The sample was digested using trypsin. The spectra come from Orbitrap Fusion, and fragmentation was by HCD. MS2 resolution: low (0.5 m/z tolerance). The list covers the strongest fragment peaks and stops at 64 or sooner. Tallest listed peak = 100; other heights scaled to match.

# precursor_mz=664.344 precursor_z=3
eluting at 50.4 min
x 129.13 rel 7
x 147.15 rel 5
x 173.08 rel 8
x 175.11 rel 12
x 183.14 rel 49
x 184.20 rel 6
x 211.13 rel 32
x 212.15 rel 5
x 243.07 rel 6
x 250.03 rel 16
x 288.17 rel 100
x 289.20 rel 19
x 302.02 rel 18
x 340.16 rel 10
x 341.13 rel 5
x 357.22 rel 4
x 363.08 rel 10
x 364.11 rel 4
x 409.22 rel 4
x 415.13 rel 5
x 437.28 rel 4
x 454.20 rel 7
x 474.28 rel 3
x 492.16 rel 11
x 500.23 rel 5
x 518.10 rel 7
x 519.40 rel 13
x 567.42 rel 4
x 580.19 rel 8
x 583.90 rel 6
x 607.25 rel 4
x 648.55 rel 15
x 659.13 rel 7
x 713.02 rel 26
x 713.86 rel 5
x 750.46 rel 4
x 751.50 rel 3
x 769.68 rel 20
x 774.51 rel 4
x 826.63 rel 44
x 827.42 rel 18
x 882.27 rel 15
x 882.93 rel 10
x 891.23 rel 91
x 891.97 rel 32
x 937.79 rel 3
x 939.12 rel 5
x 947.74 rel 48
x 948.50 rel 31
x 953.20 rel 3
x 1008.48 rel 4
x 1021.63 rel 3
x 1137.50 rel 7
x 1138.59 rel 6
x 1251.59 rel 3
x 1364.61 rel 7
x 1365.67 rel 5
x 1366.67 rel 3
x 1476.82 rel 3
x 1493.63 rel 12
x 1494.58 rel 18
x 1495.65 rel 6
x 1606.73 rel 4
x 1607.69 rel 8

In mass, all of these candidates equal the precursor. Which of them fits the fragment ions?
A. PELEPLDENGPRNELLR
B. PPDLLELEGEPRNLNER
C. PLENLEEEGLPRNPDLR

C (PLENLEEEGLPRNPDLR). Count the b and y ions that match: 7 for A, 3 for B and 15 for C.

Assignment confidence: firm, 99%
Ion assignments: 175.11 is y1, 288.17 is y2, 500.23 is y4, 519.40 is y9(2+), 583.90 is y10(2+), 648.55 is y11(2+), 713.02 is y12(2+), 769.68 is y13(2+), 826.63 is y14(2+), 891.23 is y15(2+), 947.74 is y16(2+), 211.13 is b2, 340.16 is b3, 454.20 is b4, 567.42 is b5, 437.28 is b4-NH3, 183.14 is a2, 882.27 is y15-H2O(2+) or y15-NH3(2+)